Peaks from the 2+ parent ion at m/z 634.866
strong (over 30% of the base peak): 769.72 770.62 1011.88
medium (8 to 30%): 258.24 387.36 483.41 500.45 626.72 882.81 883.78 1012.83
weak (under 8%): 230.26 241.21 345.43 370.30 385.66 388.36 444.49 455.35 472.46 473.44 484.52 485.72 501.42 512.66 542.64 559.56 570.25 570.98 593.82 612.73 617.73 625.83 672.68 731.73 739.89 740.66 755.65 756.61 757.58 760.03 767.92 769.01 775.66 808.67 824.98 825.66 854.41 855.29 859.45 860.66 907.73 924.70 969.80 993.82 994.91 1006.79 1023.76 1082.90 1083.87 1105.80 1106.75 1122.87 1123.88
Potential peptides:
1) WAELPLDVVVK | 99%
Mods: none | Monoisotopic mass: 1267.7176 Da | Share of listed intensity explained: 75% | Bond coverage: 6 of 10 | Order not fixed by the main ion series: P5-D7
Matched peaks: 230.26 is a_2 | 258.24 is b_2 | 385.66 is y_7^2+ | 387.36 is b_3 | 388.36 is b_3 isotope | 444.49 is y_4 | 472.46 is a_4 | 483.41 is b_4-17 | 484.52 is b_4-17 isotope | 500.45 is b_4 | 501.42 is b_4 isotope | 769.72 is y_7 | 770.62 is y_7 isotope | 882.81 is y_8 | 883.78 is y_8 isotope | 993.82 is y_9-18 | 994.91 is y_9-18 isotope | 1011.88 is y_9 | 1012.83 is y_9 isotope | 1082.90 is y_10 | 1083.87 is y_10 isotope | 1122.87 is b_10 | 1123.88 is b_10 isotope

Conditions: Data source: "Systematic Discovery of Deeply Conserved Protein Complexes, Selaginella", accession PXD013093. Species: Selaginella moellendorffii. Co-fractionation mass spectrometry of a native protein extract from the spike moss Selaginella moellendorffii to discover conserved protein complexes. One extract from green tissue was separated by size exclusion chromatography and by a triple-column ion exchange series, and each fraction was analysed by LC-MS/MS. Sample details: run type: fraction series; material: green tissue; extract: native protein extract, size exclusion chromatography; fraction: SEC fraction 26. Cleaved with trypsin. MS used: Orbitrap Fusion Lumos. Fragments were measured at unit resolution, so match them within 0.5 m/z.